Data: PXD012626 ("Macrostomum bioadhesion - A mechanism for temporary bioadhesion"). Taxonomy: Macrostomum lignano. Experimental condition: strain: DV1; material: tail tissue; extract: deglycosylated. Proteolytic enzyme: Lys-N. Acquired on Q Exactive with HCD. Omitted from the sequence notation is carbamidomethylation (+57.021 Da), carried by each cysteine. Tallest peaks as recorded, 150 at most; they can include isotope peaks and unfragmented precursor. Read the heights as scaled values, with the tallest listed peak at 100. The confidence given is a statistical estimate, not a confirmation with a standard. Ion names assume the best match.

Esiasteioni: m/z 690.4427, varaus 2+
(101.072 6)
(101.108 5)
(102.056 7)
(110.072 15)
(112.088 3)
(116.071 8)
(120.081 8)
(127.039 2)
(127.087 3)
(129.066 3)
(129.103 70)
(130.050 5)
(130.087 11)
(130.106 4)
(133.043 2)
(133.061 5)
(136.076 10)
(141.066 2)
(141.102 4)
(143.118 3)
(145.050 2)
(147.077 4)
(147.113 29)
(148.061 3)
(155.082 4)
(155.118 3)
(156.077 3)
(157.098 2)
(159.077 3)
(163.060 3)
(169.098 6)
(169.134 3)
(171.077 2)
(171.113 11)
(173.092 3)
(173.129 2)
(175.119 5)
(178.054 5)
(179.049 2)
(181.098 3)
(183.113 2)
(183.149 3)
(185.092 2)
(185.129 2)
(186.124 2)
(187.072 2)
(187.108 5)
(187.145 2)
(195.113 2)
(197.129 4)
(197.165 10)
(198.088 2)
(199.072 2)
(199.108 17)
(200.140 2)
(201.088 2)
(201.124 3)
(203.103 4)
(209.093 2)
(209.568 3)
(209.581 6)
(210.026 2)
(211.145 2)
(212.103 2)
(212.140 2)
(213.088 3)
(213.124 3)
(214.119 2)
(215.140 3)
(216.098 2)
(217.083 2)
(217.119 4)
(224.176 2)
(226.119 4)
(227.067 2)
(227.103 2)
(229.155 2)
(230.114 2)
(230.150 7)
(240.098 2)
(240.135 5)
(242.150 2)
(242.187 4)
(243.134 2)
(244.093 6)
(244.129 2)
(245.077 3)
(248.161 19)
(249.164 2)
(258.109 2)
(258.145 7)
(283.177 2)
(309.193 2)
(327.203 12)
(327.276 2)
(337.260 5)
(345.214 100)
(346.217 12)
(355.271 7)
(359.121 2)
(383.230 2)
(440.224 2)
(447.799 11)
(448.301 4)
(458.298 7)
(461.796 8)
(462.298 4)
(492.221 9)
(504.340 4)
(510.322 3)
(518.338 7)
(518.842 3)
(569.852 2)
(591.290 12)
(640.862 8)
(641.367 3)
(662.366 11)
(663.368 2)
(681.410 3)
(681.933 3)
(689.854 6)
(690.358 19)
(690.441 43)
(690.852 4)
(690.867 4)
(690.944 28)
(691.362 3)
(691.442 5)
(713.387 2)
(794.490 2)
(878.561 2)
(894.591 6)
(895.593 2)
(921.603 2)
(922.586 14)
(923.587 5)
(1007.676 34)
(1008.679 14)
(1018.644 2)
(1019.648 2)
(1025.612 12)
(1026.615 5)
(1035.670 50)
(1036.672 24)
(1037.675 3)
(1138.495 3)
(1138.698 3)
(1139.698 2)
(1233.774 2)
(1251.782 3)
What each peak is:
y3 345.21
y1-H2O 129.10
b9 1035.67
p^2 690.44
a9 1007.68
y1 147.11
p^2+i 690.94
b9+i 1036.67
y2 248.16
PT internal 199.11
b8 922.59
a9+i 1008.68
y3-H2O 327.20
y3+i 346.22
y9 1025.61
PT-CO internal 171.11
y1-NH3 130.09
b8^2 461.80
b3 355.27
y4 458.30
b9^2 518.34
y2-H2O 230.15
a8 894.59
y9+i 1026.62
a1 101.11
p^2+2i 691.44
b8+i 923.59
b3-H2O 337.26
b8^2+i 462.30
y1-H2O+i 130.11
b2 242.19
PRNTVI internal 681.41
y10 1138.70
p-NH3^2 681.93
TV internal 201.12
b9+2i 1037.68
PT-H2O internal 181.10
IP-CO internal 183.15
immonium R-NH3 112.09
b9^2+i 518.84
y11 1251.78
b2-H2O 224.18
IP internal 211.15
TV-CO internal 173.13
NT internal 216.10
y10^2 569.85
a3 327.28
TV-H2O internal 183.11
b9-NH3 1018.64
NT-H2O internal 198.09
b9-NH3+i 1019.65
y2+i 249.16
y10+i 1139.70
a8+i 895.59
b11 1233.77
Peptide: KLIPRNTVIPTK
ID confidence: high, 99%
Competing matches: -
Modifications: none
Calculated monoisotopic mass: 1378.8660 Da
Intensity explained: 63%
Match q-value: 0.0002